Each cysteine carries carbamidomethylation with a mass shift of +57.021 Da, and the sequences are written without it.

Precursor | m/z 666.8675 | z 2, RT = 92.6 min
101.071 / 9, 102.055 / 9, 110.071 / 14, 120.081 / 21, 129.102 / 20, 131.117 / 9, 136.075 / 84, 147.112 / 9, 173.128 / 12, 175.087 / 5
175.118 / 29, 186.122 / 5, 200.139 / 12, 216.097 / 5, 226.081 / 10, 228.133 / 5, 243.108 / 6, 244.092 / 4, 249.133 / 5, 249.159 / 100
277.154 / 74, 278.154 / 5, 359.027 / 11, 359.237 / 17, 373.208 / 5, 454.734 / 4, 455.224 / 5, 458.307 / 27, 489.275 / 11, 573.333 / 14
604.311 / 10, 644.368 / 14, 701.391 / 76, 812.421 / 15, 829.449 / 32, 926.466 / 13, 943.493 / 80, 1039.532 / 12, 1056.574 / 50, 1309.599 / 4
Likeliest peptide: YLLNQGADVALR
Confidence: near certain
Mods: none
Elemental formula: C59H97N17O18
Theoretical neutral mass: 1331.7197 Da
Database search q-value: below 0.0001
Protein's organism: Mus musculus
Residues whose order the peaks leave open: Y1-L2, A10-L11
Marked peaks:
175.118,y1
359.237,y3
458.307,y4
573.333,y5
644.368,y6
701.391,y7
829.449,y8
943.493,y9
1056.574,y10
277.154,b2
812.421,y8-NH3
926.466,y9-NH3
249.159,a2
200.139,internal LN-CO
228.133,internal LN
243.108,internal NQ
244.092,internal GAD
101.071,immonium Q
136.075,immonium Y

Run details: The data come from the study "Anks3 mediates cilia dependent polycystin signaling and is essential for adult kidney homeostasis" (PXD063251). The biological source of the sample is Mus musculus. Sample details: strain: Pkd1 flox/flox; Pax8rtTA; TetOCre; material: primary kidney cell culture; extract: anti-Anks3 immunoprecipitate, 75 kDa gel band. The protease here was trypsin. Acquisition was done on Q Exactive Plus.